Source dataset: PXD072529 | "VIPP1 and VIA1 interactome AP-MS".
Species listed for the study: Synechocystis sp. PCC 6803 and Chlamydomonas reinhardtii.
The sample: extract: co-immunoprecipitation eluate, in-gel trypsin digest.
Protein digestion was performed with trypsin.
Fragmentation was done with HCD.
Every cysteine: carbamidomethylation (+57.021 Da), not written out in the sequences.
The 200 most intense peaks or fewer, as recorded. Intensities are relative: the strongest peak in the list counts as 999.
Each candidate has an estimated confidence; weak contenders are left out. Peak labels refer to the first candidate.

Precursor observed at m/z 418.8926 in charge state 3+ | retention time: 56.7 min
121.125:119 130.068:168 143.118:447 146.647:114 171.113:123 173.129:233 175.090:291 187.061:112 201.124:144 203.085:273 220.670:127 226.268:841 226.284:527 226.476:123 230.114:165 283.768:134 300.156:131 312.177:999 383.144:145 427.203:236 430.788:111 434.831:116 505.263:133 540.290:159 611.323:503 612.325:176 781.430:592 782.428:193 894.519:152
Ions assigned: 312.177: y2, 781.430: y7, 611.323: y5, 143.118: internal-LG-CO, 175.090: a2, 203.085: b2, 427.203: y3, 173.129: internal-SL-CO, 782.428: y7 13C, 612.325: y5 13C, 230.114: internal-AAS, 540.290: y4, 894.519: y8, 201.124: internal-SL, 300.156: internal-AID, 171.113: internal-LG
Sequence: MAASLGIAIDHR (confidence 0.99)
PTMs: none | Formula: C53H91N17O16S | Calculated mass: 1253.6550 Da | Error: +0.7 ppm | Matched intensity: 63% | Bonds covered: 7 of 11 | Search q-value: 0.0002 | Organism: Chlamydomonas reinhardtii | Order not shown by the fragments: M1-A2, A3-S4, G6-I7, H11-R12